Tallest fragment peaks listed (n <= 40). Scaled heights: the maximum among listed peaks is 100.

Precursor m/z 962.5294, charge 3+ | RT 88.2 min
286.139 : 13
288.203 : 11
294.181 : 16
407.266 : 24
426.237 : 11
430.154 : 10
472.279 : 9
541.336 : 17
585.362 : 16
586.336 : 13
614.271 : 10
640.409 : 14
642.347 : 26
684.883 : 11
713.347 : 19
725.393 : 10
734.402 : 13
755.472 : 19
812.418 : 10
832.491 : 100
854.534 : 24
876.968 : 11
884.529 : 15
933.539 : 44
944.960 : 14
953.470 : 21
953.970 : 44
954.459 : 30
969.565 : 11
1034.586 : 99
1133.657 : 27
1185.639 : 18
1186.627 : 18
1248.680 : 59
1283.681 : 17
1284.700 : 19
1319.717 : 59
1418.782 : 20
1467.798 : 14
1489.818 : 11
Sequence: TLKELGLVDGQELAVADVTTPQTVLFK - 0.99
Mods: none | Precursor mass error: -4.6 ppm | Share of listed intensity explained: 70% | Backbone bonds with an ion: 16 of 26 | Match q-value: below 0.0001 | From protein: NEDD8-activating enzyme E1 catalytic subunit (UBA3, Q8TBC4) | Residues: 432-458 | Measured neutral mass: 2884.566 Da
Peak assignments: 294.181: y2 | 407.266: y3 | 832.491: y7 | 933.539: y8 | 1034.586: y9 | 1133.657: y10 | 1248.680: y11 | 1319.717: y12 | 1418.782: y13 | 1489.818: y14 | 472.279: b4 | 585.362: b5 | 755.472: b7 | 854.534: b8 | 969.565: b9 | 1283.681: b12 | 642.347: b12++ | 1467.798: b14 | 734.402: b14++ | 876.968: b17++ | 725.393: b14-H2O++ | 286.139: internal-VAD | 426.237: internal-PQTV | 430.154: internal-DGQE

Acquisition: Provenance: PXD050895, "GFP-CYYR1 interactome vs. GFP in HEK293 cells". Organism of origin: Homo sapiens. The sample: strain: HEK293; material: cell lysate; extract: GFP-Trap affinity pull-down. Protein digestion was performed with trypsin. The fragmentation method was HCD, and the measurements were made on Q Exactive HF-X.